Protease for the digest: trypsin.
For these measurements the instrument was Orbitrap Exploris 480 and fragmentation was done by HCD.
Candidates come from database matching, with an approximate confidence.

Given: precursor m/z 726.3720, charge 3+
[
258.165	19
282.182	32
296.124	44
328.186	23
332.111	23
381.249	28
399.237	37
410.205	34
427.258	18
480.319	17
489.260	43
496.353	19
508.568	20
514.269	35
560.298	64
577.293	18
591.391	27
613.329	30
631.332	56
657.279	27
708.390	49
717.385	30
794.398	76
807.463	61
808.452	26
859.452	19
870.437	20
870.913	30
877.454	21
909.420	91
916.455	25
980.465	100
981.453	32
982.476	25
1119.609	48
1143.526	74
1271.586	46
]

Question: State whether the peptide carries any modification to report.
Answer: No, nothing to report.

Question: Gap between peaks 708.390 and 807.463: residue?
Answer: Delta = 99.073; match: valine (V) (residue mass 99.068).

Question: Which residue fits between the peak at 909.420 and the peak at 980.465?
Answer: The observed gap, 71.045, agrees with the residue mass of alanine (A), 71.037.

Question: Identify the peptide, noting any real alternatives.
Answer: ESPLPALVVQYADYAAWQR [99%]

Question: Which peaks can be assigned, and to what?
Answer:
489.260 y3
560.298 y4
631.332 y5
794.398 y6
909.420 y7
980.465 y8
1143.526 y9
1271.586 y10
708.390 b7
807.463 b8
296.124 b3-H2O
577.293 b6-H2O
282.182 internal-LPA
381.249 internal-PALV
480.319 internal-PALVV
591.391 internal-PLPALV

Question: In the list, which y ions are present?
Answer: y3, y4, y5, y6, y7, y8, y9 and y10.

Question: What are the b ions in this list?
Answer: b7 and b8.